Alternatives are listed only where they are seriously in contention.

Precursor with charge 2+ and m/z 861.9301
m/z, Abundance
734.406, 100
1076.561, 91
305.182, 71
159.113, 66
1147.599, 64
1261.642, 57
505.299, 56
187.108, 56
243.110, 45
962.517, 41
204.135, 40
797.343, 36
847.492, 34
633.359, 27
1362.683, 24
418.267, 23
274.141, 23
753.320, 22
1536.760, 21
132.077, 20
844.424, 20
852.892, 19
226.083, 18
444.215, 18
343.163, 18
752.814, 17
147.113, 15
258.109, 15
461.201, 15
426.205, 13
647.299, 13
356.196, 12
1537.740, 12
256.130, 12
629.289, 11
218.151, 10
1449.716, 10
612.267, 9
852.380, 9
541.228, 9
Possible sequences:
  SVSSTNANDITQSLTGK (confident)
Modified residues: none | Formula: C69H119N21O30 | Calculated monoisotopic mass: 1721.8432 Da | Precursor mass error: +1.4 ppm | Explained intensity: 73% | Cleavages seen: 15 of 16 | Taxon: Homo sapiens | Precursor neutral mass: 1721.846 Da | Order taken from the database: S1-V2
Peak annotations: 147.113 [y1+]; 159.113 [a2+]; 187.108 [b2+]; 204.135 [y2+]; 256.130 [b3-H2O+]; 274.141 [b3+]; 305.182 [y3+]; 343.163 [b4-H2O+]; 418.267 [y4+]; 505.299 [y5+]; 629.289 [b7-H2O+]; 633.359 [y6+]; 647.299 [b7+]; 734.406 [y7+]; 847.492 [y8+]; 962.517 [y9+]; 1076.561 [y10+]; 1147.599 [y11+]; 1261.642 [y12+]; 1362.683 [y13+]; 1449.716 [y14+]; 1536.760 [y15+]

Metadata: The sample derives from Homo sapiens. Fragmentation type: HCD.